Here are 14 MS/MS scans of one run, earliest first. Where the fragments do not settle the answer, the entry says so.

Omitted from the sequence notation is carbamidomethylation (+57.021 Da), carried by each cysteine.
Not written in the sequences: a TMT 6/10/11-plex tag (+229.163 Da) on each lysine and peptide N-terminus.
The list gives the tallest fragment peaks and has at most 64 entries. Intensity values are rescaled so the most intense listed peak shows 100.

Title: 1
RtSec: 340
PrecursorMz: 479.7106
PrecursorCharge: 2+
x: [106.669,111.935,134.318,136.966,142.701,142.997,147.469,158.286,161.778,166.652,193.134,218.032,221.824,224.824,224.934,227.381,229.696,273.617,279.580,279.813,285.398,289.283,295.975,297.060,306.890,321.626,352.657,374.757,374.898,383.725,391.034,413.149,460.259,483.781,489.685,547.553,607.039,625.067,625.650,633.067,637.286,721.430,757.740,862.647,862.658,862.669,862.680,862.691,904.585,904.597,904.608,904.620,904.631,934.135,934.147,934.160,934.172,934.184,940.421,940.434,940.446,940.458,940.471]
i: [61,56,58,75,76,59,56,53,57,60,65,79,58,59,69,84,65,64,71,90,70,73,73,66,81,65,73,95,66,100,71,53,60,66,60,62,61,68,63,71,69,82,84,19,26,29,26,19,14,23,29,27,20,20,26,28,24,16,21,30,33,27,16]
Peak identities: none
Candidate: not identified
Precursor neutral mass: 957.407 Da

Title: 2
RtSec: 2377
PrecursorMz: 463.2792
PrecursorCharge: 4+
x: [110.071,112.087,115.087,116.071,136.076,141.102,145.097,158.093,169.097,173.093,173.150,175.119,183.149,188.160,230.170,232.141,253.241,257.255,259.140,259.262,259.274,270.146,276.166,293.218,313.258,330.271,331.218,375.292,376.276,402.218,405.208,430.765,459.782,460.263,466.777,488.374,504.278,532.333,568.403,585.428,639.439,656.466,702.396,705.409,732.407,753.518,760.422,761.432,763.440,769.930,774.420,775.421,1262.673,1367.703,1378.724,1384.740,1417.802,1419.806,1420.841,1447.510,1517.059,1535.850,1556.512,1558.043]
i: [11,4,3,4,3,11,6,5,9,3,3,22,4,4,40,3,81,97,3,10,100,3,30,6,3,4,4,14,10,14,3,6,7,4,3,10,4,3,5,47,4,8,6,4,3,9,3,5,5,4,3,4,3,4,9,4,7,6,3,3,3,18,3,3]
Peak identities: 230.170 -> whole tag; 276.166 -> y(2); 175.119 -> y(1); 459.782 -> y(6)(2+); 158.093 -> y(1)-NH3; 331.218 -> b(1); 504.278 -> y(4); 460.263 -> b(2); 112.087 -> imm R-NH3; 259.140 -> y(2)-NH3; 405.208 -> y(3); 466.777 -> b(4)(2+)
Candidate: TEKDGKVETR, 90%
Modified residues: only the fixed ones; Monoisotopic mass: 1849.0878 Da; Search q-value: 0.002; Species: Mytilus galloprovincialis; Precursor neutral mass: 1849.088 Da; Stretches of unproven order: K3-D4, G5-K6

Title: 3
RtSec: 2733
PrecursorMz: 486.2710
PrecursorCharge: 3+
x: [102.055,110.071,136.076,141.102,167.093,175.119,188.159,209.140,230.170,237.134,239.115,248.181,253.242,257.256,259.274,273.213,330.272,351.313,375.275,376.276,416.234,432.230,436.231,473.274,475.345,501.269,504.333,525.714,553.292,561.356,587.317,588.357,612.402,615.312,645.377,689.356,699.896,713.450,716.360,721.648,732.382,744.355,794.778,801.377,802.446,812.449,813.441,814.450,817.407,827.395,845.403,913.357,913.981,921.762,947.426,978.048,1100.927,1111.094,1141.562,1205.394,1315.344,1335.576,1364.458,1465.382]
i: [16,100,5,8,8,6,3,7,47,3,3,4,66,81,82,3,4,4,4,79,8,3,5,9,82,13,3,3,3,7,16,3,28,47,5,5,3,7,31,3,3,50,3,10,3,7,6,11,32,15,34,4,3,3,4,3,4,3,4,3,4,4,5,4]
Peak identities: none
Candidate: unknown
Precursor neutral mass: 1455.791 Da

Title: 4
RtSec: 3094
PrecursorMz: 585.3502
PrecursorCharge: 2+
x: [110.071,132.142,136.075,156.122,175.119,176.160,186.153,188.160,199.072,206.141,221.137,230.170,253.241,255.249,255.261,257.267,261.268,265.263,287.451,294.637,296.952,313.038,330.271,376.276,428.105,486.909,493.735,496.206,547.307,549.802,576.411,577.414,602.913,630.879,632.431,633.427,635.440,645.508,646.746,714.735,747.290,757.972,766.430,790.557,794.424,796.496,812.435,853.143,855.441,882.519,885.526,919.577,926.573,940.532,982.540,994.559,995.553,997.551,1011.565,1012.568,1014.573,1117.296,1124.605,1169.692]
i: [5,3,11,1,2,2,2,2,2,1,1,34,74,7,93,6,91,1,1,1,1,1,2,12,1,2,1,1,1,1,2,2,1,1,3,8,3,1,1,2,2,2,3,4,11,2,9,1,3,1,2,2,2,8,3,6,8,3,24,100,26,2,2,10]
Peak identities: none
Candidate: no reliable match
Precursor neutral mass: 1168.686 Da

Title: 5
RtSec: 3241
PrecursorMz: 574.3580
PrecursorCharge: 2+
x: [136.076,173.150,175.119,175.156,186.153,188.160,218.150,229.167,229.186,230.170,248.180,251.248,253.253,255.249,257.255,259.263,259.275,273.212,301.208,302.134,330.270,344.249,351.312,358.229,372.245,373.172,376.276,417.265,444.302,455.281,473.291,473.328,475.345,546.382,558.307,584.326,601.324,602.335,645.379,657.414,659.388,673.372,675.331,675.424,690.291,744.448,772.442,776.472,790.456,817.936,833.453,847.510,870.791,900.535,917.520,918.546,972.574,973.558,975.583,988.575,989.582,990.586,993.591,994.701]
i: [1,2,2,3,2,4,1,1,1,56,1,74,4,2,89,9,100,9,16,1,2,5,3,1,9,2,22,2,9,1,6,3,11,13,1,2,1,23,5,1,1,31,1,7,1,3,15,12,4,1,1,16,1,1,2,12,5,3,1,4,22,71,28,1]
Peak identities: 230.170 -> whole tag; 673.372 -> b(5); 602.335 -> b(4); 376.276 -> y(1); 301.208 -> b(1); 847.510 -> y(6); 772.442 -> b(6); 546.382 -> y(3); 776.472 -> y(5); 475.345 -> y(2); 372.245 -> b(2); 273.212 -> a(1); 675.424 -> y(4); 473.291 -> b(3); 344.249 -> a(2); 645.379 -> a(5); 744.448 -> a(6); 373.172 -> int(ATEA); 584.326 -> b(4)-H2O; 302.134 -> int(ATE); 455.281 -> b(3)-H2O; 657.414 -> y(4)-H2O
Candidate: AATEAVK, 95%
Modified residues: only the fixed ones; Monoisotopic mass: 1146.7014 Da; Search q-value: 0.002; Species: Mytilus galloprovincialis; Precursor neutral mass: 1146.701 Da; Stretches of unproven order: none

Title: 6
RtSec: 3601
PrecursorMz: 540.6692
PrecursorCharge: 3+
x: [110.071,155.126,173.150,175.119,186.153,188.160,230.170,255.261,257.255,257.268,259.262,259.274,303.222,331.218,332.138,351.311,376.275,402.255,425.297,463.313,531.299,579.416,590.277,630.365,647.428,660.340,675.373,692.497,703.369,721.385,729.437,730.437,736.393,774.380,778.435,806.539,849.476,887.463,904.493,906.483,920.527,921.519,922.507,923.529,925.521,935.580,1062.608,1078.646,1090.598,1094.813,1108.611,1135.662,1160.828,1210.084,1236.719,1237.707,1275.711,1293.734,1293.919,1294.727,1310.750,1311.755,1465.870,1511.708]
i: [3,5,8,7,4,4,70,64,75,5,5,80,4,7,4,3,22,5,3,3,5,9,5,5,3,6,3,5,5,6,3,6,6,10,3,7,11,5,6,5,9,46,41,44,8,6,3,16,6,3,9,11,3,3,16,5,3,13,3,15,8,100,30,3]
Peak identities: 230.170 -> whole tag; 376.275 -> y(1); 774.380 -> b(5); 331.218 -> b(1); 660.340 -> b(4); 531.299 -> b(3); 402.255 -> b(2); 887.463 -> b(6); 303.222 -> a(1)
Candidate: TAEENIKK, 90%
Modified residues: only the fixed ones; Monoisotopic mass: 1618.9863 Da; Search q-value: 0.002; Precursor neutral mass: 1618.986 Da; Stretches of unproven order: none

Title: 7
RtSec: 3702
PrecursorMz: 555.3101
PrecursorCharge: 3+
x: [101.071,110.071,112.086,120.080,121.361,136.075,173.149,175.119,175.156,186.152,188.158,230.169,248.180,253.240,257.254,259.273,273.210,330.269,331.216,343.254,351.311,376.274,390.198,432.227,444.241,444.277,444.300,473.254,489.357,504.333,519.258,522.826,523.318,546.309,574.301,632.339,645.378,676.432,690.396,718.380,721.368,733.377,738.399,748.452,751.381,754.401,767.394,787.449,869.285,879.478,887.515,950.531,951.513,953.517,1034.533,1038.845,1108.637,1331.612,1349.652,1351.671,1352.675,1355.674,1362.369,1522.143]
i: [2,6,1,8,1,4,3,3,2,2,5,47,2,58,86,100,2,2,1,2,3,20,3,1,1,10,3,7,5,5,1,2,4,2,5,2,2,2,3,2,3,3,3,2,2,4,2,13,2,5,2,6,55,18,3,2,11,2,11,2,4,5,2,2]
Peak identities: 230.169 -> whole tag; 376.274 -> y(1); 787.449 -> y(5); 120.080 -> imm F; 473.254 -> b(3); 504.333 -> y(2); 574.301 -> b(4); 690.396 -> y(4); 721.368 -> b(5); 101.071 -> imm Q; 273.210 -> a(1); 546.309 -> a(4); 112.086 -> imm R-NH3
Candidate: AGDTFRPGEQK, 90%
Modified residues: only the fixed ones; Monoisotopic mass: 1662.9095 Da; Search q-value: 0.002; Species: Mytilus galloprovincialis; Precursor neutral mass: 1662.908 Da; Stretches of unproven order: A1-D3, G8-E9

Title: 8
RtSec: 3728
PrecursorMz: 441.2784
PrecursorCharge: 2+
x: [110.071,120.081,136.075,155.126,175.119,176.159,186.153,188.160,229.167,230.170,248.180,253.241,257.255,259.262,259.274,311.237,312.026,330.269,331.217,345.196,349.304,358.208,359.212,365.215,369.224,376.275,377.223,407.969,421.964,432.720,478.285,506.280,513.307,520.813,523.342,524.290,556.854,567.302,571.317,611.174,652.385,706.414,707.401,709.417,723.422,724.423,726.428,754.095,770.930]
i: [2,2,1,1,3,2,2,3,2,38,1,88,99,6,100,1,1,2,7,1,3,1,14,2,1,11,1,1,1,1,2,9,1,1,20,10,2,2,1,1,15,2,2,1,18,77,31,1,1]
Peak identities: none
Candidate: no peptide assigned
Precursor neutral mass: 880.542 Da

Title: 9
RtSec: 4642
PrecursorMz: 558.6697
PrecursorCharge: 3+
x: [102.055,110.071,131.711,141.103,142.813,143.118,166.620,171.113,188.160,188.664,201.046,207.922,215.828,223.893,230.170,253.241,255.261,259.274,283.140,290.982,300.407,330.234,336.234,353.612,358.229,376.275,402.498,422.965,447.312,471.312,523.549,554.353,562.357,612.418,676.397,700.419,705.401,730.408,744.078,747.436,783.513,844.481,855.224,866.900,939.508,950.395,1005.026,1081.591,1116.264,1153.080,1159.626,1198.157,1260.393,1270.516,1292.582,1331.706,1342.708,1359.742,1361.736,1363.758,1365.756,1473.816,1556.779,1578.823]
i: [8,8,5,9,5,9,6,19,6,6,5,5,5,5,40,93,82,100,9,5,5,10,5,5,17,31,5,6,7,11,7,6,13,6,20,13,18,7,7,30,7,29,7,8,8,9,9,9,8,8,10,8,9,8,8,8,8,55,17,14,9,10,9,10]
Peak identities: 230.170 -> whole tag; 376.275 -> y(1); 705.401 -> y(4); 358.229 -> b(1); 700.419 -> b(4); 471.312 -> b(2); 330.234 -> a(1); 102.055 -> imm E; 447.312 -> y(2); 554.353 -> b(3)-H2O
Candidate: QLTQLREEAK, 90%
Modified residues: only the fixed ones; Monoisotopic mass: 1672.9878 Da; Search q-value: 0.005; Species: Mytilus galloprovincialis; Precursor neutral mass: 1672.987 Da; Stretches of unproven order: T3-Q4, L5-R6

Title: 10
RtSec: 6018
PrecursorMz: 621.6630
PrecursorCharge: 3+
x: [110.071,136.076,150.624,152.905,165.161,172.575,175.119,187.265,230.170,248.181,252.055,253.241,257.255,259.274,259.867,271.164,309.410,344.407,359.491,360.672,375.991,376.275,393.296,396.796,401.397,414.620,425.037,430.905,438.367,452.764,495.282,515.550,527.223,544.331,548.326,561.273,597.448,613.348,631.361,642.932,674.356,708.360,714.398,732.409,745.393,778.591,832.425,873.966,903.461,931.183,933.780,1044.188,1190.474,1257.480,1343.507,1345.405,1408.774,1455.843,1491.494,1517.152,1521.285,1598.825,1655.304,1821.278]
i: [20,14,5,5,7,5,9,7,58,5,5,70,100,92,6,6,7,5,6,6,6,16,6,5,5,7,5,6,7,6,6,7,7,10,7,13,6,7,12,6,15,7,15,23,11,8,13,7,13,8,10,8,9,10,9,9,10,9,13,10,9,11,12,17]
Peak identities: 230.170 -> whole tag; 732.409 -> b(6); 714.398 -> b(6)-H2O; 674.356 -> y(6); 561.273 -> y(5); 832.425 -> y(8); 903.461 -> y(9); 631.361 -> b(5); 745.393 -> y(7); 544.331 -> b(4); 175.119 -> y(1); 613.348 -> b(5)-H2O
Candidate: GGVTSTIDASAISNNAR, 99%
Modified residues: only the fixed ones; Monoisotopic mass: 1861.9697 Da; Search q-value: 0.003; Species: Mytilus galloprovincialis; Precursor neutral mass: 1861.967 Da; Stretches of unproven order: G1-T4, I7-D8, S13-A16

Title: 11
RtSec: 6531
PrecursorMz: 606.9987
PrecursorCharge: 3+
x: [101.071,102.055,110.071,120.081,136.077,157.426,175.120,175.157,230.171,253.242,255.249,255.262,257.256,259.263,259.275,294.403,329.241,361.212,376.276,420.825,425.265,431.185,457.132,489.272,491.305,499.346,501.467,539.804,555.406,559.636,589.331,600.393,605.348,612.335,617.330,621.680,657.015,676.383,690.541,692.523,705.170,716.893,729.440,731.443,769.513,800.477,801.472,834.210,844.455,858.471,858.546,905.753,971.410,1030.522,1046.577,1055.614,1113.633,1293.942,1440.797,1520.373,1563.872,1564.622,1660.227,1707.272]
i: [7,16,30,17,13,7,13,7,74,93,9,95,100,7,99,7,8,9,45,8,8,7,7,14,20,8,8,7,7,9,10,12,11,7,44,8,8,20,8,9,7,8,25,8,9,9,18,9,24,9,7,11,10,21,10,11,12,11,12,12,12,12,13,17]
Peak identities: 230.171 -> whole tag; 376.276 -> y(1); 617.330 -> b(3); 844.455 -> b(5); 1030.522 -> b(7); 676.383 -> y(4); 491.305 -> y(2); 102.055 -> imm E; 489.272 -> b(2); 589.331 -> a(3); 361.212 -> b(1); 101.071 -> imm Q
Candidate: MQQLNEGLGQDK, 95%
Modified residues: only the fixed ones; Monoisotopic mass: 1817.9711 Da; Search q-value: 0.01; Species: Mytilus galloprovincialis; Precursor neutral mass: 1817.974 Da; Stretches of unproven order: L4-N5, E6-G7, G9-Q10

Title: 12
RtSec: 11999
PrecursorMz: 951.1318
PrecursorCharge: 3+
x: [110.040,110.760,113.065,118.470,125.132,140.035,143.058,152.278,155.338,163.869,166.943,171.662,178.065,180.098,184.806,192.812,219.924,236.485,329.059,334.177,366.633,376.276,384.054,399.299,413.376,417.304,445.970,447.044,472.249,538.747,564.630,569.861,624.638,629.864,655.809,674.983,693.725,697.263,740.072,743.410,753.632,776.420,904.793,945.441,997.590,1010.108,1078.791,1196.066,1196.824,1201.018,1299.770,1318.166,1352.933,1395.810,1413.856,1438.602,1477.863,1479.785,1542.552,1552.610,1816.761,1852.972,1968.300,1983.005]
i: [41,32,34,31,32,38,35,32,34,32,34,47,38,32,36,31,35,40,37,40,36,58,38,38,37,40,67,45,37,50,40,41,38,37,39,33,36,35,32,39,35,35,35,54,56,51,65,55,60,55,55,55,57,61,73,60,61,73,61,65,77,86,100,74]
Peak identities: none
Candidate: no peptide assigned
Precursor neutral mass: 2850.374 Da

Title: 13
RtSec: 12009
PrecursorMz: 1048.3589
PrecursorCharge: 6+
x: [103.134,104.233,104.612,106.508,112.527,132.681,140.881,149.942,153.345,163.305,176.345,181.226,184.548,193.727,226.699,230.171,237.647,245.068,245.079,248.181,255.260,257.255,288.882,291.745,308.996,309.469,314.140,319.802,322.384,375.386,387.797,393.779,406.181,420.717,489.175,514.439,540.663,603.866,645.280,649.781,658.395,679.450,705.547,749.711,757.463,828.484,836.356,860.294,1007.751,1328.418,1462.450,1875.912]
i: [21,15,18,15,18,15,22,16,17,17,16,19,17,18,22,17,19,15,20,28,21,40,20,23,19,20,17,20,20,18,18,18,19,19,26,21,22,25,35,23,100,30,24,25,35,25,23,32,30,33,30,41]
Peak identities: none
Candidate: unassigned
Precursor neutral mass: 6284.110 Da

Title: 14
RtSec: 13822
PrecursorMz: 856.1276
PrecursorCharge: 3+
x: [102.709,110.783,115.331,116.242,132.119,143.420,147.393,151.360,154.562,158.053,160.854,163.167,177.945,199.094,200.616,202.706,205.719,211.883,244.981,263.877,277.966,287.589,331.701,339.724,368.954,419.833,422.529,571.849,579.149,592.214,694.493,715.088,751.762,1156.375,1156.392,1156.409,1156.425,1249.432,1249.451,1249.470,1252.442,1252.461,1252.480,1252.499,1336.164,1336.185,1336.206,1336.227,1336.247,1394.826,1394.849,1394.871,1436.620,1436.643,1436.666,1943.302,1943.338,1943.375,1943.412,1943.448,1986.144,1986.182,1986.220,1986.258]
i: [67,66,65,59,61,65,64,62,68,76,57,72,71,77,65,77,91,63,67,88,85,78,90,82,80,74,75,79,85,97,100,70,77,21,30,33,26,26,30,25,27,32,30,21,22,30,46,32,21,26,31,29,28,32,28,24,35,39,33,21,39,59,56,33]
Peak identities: none
Candidate: unassigned
Precursor neutral mass: 2565.361 Da

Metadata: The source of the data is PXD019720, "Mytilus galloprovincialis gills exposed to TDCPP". The origin of the sample is Mytilus galloprovincialis. Recorded for this sample: run type: fraction series; material: gills; mixed conditions: control, solvent control (acetone) and TDCPP 10 µg/L at 7 and 28 days; extract: high pH reversed-phase peptide fraction; fraction: fraction 4. Proteolytic enzyme: trypsin. Note that the instrument was LTQ Orbitrap Elite.